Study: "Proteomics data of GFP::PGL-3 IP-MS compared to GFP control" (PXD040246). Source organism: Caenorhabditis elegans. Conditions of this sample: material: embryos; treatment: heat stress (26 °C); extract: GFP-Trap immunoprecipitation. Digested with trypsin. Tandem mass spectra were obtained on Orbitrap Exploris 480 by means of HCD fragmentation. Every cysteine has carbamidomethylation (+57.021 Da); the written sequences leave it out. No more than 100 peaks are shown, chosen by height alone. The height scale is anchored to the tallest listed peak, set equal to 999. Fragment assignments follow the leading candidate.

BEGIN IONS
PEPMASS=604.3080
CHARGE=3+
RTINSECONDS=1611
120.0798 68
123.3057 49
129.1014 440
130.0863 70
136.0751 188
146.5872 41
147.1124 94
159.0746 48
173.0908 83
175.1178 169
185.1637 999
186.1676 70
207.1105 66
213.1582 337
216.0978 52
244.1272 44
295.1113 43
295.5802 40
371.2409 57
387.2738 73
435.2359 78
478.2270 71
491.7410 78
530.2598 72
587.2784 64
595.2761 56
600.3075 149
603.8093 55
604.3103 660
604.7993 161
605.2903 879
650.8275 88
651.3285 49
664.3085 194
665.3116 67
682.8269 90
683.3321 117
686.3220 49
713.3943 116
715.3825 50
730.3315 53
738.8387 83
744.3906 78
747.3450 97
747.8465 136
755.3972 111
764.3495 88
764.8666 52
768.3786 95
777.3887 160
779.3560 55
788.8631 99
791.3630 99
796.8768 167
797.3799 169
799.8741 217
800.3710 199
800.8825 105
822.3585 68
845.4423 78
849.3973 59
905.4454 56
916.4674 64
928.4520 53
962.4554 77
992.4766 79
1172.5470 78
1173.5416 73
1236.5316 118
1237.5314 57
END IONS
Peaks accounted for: 175.1178 (y1), 435.2359 (y3), 664.3085 (y5), 777.3887 (y6), 905.4454 (y7), 992.4766 (y8), 1236.5316 (y10), 682.8269 (y11^2), 764.3495 (y12^2), 799.8741 (y13^2), 849.3973 (y14^2), 213.1582 (b2), 371.2409 (y3-CH4SO), 600.3075 (y5-CH4SO), 713.3943 (y6-CH4SO), 1172.5470 (y10-CH4SO), 650.8275 (y11-CH4SO^2), 791.3630 (y13-NH3^2), 185.1637 (a2), 216.0978 (int(SQ)), 244.1272 (int(KD)), 478.2270 (int(AYKD)), 136.0751 (immonium Y), 186.1676 (a2+i), 651.3285 (y11-CH4SO^2+i), 665.3116 (y5+i), 683.3321 (y11^2+i), 800.3710 (y13^2+i), 1173.5416 (y10-CH4SO+i), 1237.5314 (y10+i)
Shortlist:
1. IVAYKDESQINDIM(ox)R - 0.90
Mods: oxidation on M14 | Elemental formula: C77H127N21O27S | Monoisotopic mass: 1809.8931 Da | Precursor mass error: +5.0 ppm | Matched intensity: 46% | Organism: Caenorhabditis elegans | Observed mass: 1809.902 Da | Order taken from the database: D6-E7, N11-D12, I13-M14